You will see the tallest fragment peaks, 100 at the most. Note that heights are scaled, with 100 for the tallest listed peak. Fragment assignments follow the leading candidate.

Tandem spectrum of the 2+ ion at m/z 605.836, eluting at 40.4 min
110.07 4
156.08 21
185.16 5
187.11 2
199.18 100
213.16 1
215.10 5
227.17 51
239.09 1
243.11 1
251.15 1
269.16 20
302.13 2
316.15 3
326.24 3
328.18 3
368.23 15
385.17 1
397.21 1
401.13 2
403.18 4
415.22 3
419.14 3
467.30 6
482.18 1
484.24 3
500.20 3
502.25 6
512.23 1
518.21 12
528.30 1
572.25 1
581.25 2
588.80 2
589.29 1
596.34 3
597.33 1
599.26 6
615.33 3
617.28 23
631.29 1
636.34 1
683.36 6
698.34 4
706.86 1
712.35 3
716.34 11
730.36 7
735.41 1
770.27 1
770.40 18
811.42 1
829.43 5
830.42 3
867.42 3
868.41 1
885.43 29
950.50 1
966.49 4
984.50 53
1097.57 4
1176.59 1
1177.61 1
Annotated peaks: y(1) (156.08); y(2) (269.16); y(3) (368.23); y(4) (467.30); y(5) (596.34); y(6) (683.36); y(7) (770.40); y(8) (885.43); y(9) (984.50); y(10) (1097.57); b(2) (227.17); b(3) (326.24); b(5) (528.30); b(6) (615.33); y(2)-18 (251.15); y(8)-18 (867.42); y(9)-18 (966.49); a(2) (199.18); precursor-17^2 (597.33); int IV-28 (185.16); int VD-28 (187.11); int IV (213.16); int VD (215.10); int VDS (302.13); int SEV (316.15); int IVD (328.18); int SSEV (403.18); int IVDS (415.22); int DSSE (419.14); imm(H) (110.07)
Peptide matches:
- IIVDSSEVVIH (confidence 0.99)
Mods: none
Monoisotopic mass: 1209.6605 Da
Intensity explained: 77%
Bond coverage: 10 of 10
Protein: Diphthine--ammonia ligase (DPH6, Q7L8W6)

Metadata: Organism: Homo sapiens. Ion dissociation was performed by HCD.